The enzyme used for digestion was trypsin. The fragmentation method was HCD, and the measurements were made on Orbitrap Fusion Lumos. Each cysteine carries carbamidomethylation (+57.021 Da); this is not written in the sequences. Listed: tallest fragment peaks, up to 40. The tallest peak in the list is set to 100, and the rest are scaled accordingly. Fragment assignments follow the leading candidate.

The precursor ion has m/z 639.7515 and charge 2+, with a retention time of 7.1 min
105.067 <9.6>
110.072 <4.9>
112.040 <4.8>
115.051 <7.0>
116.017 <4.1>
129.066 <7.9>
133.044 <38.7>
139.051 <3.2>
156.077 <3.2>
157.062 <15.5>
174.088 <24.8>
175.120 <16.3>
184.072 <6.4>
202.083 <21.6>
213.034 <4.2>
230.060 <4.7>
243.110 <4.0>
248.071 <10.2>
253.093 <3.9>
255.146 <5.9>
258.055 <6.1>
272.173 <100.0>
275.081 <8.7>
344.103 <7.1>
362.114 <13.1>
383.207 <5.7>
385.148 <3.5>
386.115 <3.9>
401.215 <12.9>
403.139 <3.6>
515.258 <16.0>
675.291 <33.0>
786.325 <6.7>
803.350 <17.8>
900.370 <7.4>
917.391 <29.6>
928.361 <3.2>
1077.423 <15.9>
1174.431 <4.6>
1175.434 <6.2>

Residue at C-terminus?
Arginine, i.e. R.

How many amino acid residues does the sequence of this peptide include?
Residue count: 10.

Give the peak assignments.
y1 +R at 175.12; y2 +P at 272.17; y3 +E at 401.22; y4 +N at 515.26; y5 +C at 675.29; y6 +Q at 803.35; y7 +N at 917.39; y8 +C at 1077.42; b2 +NS at 202.08; b3 +C at 362.11; y2-NH3 at 255.15; y3-H2O at 383.21; y6-NH3 at 786.33; y7-NH3 at 900.37; b2-H2O at 184.07; b3-H2O at 344.10; a2 at 174.09; int(SC-H2O) at 230.06; int(NQ) at 243.11; int(SC) at 248.07; int(CN) at 275.08; int(CNQ) at 403.14; imm C(cam) at 133.04

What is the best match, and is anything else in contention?
NSCNQCNEPR, 99%